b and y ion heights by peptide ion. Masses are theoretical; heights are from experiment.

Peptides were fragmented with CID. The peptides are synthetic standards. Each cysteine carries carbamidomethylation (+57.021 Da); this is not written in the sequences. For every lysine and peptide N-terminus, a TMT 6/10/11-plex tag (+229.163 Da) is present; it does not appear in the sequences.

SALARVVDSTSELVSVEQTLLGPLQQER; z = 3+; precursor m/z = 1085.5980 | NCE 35
432.220 3 y3
521.316 12 b8++
560.279 3 y4
658.872 1 b11++
723.393 12 b12++
770.416 42 y6
779.936 20 b13++
827.437 100 y7
829.470 31 b14++
872.986 11 b15++
922.520 2 b16++
926.598 2 b7
940.521 33 y8
970.028 1 y17++
987.041 14 b17++
1041.625 10 b8
1051.071 22 b18++
1053.605 18 y9
1064.068 5 y19++
1101.594 14 b19++
1128.657 1 b9
1154.653 12 y10
1158.136 24 b20++
1214.632 76 y22++
1229.705 2 b10
1243.189 39 b22++
1282.711 9 y11
1348.258 10 b24++
1411.754 19 y12
1445.780 4 b12
1476.316 6 b26++
1510.822 4 y13
1540.838 11 b27++
1558.864 4 b13
1597.854 10 y14
1657.932 11 b14
1696.923 1 y15
1744.964 2 b15
1810.007 1 y16
1844.033 3 b16
1973.075 2 b17

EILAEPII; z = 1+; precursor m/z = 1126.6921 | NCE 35
359.213 4 b1
472.297 8 b2
585.381 17 b3
656.418 25 b4
785.461 100 b5
882.513 6 b6
995.597 27 b7

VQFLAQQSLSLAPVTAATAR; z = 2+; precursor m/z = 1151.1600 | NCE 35
329.239 4 b1
418.241 3 y4
457.297 22 b2
489.278 5 y5
590.326 10 y6
604.366 43 b3
629.362 2 y13++
689.394 13 y7
693.391 2 y14++
717.450 47 b4
757.420 2 y15++
786.447 100 y8
788.487 42 b5
792.939 3 y16++
849.481 4 y17++
857.484 71 y9
916.545 42 b6
923.015 2 y18++
970.568 24 y10
987.044 11 y19++
1044.604 35 b7
1057.600 72 y11
1131.636 21 b8
1170.684 20 y12
1244.720 25 b9
1257.716 56 y13
1331.752 28 b10
1385.775 34 y14
1444.836 22 b11
1513.833 27 y15
1515.873 71 b12
1584.870 47 y16
1612.926 2 b13
1697.954 18 y17
1711.994 4 b14
1813.042 3 b15
1845.023 12 y18
1884.079 2 b16
1955.116 3 b17
1973.081 15 y19

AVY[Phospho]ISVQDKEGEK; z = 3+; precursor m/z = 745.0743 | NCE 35
301.207 11 b1
376.276 17 y1
400.276 7 b2
505.318 2 y2
524.824 100 y5++
562.340 18 y3
582.337 11 y6++
643.305 7 b3
646.367 19 y7++
691.382 11 y4
695.901 8 y8++
739.417 8 y9++
756.389 7 b4
771.920 9 b9++
795.959 5 y10++
836.442 25 b10++
843.422 3 b5
864.952 4 b11++
917.474 17 y11++
929.474 23 b12++
942.490 3 b6
967.008 28 y12++
1048.640 3 y5
1070.548 6 b7
1163.667 2 y6
1185.575 33 b8
1291.726 1 y7

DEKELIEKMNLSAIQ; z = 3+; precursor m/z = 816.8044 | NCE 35
345.197 17 b1
474.240 6 b2
480.774 28 b4++
537.316 17 b5++
593.858 28 b6++
658.379 39 b7++
744.937 11 y11++
776.397 11 y7
837.008 28 b8++
902.528 17 b9++
959.550 39 b10++
960.540 11 b4
988.087 6 y13++
1016.092 61 b11++
1052.608 22 y14++
1059.608 44 b12++
1073.624 11 b5
1095.126 100 b13++
1133.655 6 y8
1151.668 44 b14++

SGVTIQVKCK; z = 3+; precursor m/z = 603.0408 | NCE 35
317.202 20 b1
374.224 20 b2
376.276 40 y1
447.286 40 y3++
473.292 50 b3
496.820 40 y4++
536.306 80 y2
560.849 50 y5++
574.340 60 b4
617.391 30 y6++
636.408 90 b8++
667.915 100 y7++
687.424 40 b5
716.423 40 b9++
717.449 20 y8++
745.960 100 y9++
815.482 50 b6
893.564 40 y3
914.551 20 b7
992.633 20 y4
1120.691 20 y5

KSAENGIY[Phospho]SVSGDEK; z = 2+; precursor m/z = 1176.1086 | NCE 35
376.276 6 y1
505.318 26 y2
587.428 12 b1
620.345 1 y3
674.460 4 b2
677.367 3 y4
745.497 7 b3
764.399 11 y5
794.413 1 b10++
803.864 4 y12++
863.467 4 y6
874.540 15 b4
882.898 2 y14++
923.953 2 b13++
950.499 7 y7
988.583 12 b5
1045.604 4 b6
1158.688 100 b7
1193.529 4 y8
1306.613 2 y9
1363.634 12 y10
1401.718 4 b8
1477.677 7 y11
1488.750 1 b9
1587.818 4 b10
1606.720 1 y12
1677.757 2 y13
1731.872 2 b12
1764.789 5 y14
1846.899 17 b13
1975.941 3 b14

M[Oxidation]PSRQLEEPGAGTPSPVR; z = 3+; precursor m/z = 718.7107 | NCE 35
544.292 25 b7++
608.813 75 b8++
889.463 75 y17++
938.505 100 y10
990.507 25 b17++

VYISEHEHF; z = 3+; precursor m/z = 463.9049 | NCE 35
166.086 18 y1
285.127 13 y4++
303.145 8 y2
329.239 8 b1
349.648 5 y5++
393.164 19 y6++
432.188 21 y3
449.706 12 y7++
479.763 11 b6++
492.302 43 b2
544.285 17 b7++
569.247 20 y4
605.386 30 b3
612.814 100 b8++
692.418 7 b4
698.289 6 y5
785.321 17 y6
821.461 9 b5
958.520 1 b6
1087.562 5 b7

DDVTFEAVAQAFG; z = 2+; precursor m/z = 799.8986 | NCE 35
493.241 29 y5
559.292 14 b3
592.309 14 y6
660.340 14 b4
663.346 29 y7
1007.488 29 b7
1106.557 100 b8
1177.594 57 b9
1305.652 14 b10

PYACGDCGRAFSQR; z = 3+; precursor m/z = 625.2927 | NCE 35
303.178 1 y2
390.210 3 y3
411.222 1 y7++
490.286 6 b2
491.238 100 y8++
537.278 7 y4
548.751 3 y9++
561.323 11 b3
577.262 3 y10++
608.315 17 y5
633.781 3 b9++
657.277 3 y11++
669.300 3 b10++
692.796 5 y12++
721.354 4 b4
742.834 10 b11++
764.416 1 y6
774.328 4 y13++
778.376 4 b5
786.350 7 b12++
821.438 2 y7
850.380 23 b13++
893.402 44 b6
981.468 3 y8

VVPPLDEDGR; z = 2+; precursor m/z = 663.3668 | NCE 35
232.140 41 y2
329.239 47 b1
347.167 7 y3
401.190 1 y7++
428.307 73 b2
449.717 2 y8++
476.210 38 y4
525.360 1 b3
591.237 2 y5
704.321 2 y6
735.497 5 b5
801.374 7 y7
850.524 40 b6
898.427 100 y8
979.566 11 b7
997.495 37 y9
1094.593 63 b8
1151.615 4 b9

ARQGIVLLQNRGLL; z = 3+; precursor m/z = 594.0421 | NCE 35
229.158 6 b2++
293.187 2 b3++
301.207 2 b1
321.698 13 b4++
378.240 19 b5++
427.774 34 b6++
457.308 4 b2
458.309 4 y4
484.316 60 b7++
513.327 26 y9++
540.858 45 b8++
569.869 4 y10++
572.352 21 y5
604.887 21 b9++
642.388 2 b4
661.909 15 b10++
662.409 15 y12++
700.410 43 y6
739.959 11 b11++
740.460 4 y13++
755.473 17 b5
768.470 6 b12++
813.494 100 y7
825.012 6 b13++
854.541 13 b6
926.578 32 y8
967.625 9 b7
1025.647 13 y9
1080.709 4 b8
1195.752 4 y11
1323.811 2 y12

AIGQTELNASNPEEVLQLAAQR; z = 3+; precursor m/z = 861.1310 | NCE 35
301.207 5 b1
303.178 11 y2
343.701 5 y6++
374.215 100 y3
400.243 8 y7++
414.291 11 b2
445.252 59 y4
471.313 3 b3
514.298 14 y9++
558.336 41 y5
599.371 11 b4
627.346 43 y11++
686.394 46 y6
700.419 11 b5
727.884 8 y13++
763.402 11 y14++
799.478 43 y7
820.424 11 y15++
829.462 62 b6
876.966 8 y16++
898.547 19 y8
941.487 5 y17++
942.546 30 b7
992.011 5 y18++
1027.589 19 y9
1056.040 5 y19++
1056.589 22 b8
1084.551 5 y20++
1127.626 22 b9
1141.093 38 y21++
1156.632 5 y10
1214.658 32 b10
1253.685 49 y11
1328.701 65 b11
1367.728 11 y12
1454.760 8 y13
1782.907 3 b15
1895.991 3 b16